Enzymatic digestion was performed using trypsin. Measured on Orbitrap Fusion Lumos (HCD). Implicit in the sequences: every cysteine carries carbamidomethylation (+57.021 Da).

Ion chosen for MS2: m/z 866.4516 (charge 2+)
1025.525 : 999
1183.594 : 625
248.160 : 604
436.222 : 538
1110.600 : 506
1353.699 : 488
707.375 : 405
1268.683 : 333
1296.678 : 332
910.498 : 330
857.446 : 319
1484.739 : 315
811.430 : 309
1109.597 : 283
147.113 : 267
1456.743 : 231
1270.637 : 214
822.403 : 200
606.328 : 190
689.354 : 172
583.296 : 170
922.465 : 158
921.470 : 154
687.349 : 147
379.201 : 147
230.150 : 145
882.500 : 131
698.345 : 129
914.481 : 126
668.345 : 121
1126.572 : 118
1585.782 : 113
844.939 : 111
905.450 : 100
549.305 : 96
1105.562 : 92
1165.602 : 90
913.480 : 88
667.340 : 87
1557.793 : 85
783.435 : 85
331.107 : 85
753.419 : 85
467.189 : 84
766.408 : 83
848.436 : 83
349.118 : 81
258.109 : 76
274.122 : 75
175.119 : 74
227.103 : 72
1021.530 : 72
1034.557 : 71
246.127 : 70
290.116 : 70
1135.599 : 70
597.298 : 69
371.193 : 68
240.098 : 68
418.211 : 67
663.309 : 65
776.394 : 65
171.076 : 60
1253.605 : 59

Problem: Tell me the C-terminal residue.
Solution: That is lysine (K).

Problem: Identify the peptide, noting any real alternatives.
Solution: [Gln->pyro-Glu]-QDRTLTIVDTGIGMTK - near certain, 99%

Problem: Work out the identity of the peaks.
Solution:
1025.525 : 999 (b9)
1183.594 : 625 (b11)
248.160 : 604 (y2)
436.222 : 538 (y4)
1110.600 : 506 (unknown)
1353.699 : 488 (b13)
707.375 : 405 (y7)
1268.683 : 333 (a12)
1296.678 : 332 (b12)
910.498 : 330 (b8)
857.446 : 319 (parent-18^2+)
1484.739 : 315 (b14)
811.430 : 309 (b7)
1109.597 : 283 (unknown)
147.113 : 267 (y1)
1456.743 : 231 (a14)
1270.637 : 214 (unknown)
822.403 : 200 (y8)
606.328 : 190 (y6)
689.354 : 172 (unknown)
583.296 : 170 (b11-18^2+)
922.465 : 158 (unknown)
921.470 : 154 (y9)
687.349 : 147 (unknown)
379.201 : 147 (y3)
230.150 : 145 (y2-18)
882.500 : 131 (a8)
698.345 : 129 (b6)
914.481 : 126 (unknown)
668.345 : 121 (b13-18^2+)
1126.572 : 118 (b10)
1585.782 : 113 (b15)
844.939 : 111 (unknown)
905.450 : 100 (unknown)
549.305 : 96 (y5)
1105.562 : 92 (unknown)
1165.602 : 90 (unknown)
913.480 : 88 (unknown)
667.340 : 87 (unknown)
1557.793 : 85 (a15)
783.435 : 85 (a7)
331.107 : 85 (unknown)
753.419 : 85 (y14^2+)
467.189 : 84 (b4-17)
766.408 : 83 (unknown)
848.436 : 83 (unknown)
349.118 : 81 (unknown)
258.109 : 76 (unknown)
274.122 : 75 (unknown)
175.119 : 74 (unknown)
227.103 : 72 (unknown)
1021.530 : 72 (unknown)
1034.557 : 71 (y10)
246.127 : 70 (unknown)
290.116 : 70 (int(GMT))
1135.599 : 70 (y11)
597.298 : 69 (b5)
371.193 : 68 (unknown)
240.098 : 68 (unknown)
418.211 : 67 (y4-18)
663.309 : 65 (unknown)
776.394 : 65 (unknown)
171.076 : 60 (unknown)
1253.605 : 59 (unknown)

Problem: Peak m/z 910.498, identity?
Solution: Identity of m/z 910.498: b8 - the first 8 residues (QDRTLTIV), charge 1+.

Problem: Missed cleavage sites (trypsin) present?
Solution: The peptide has 1, after R3.

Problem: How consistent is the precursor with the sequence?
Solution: Theory gives m/z 866.4509; the error is then +0.8 ppm.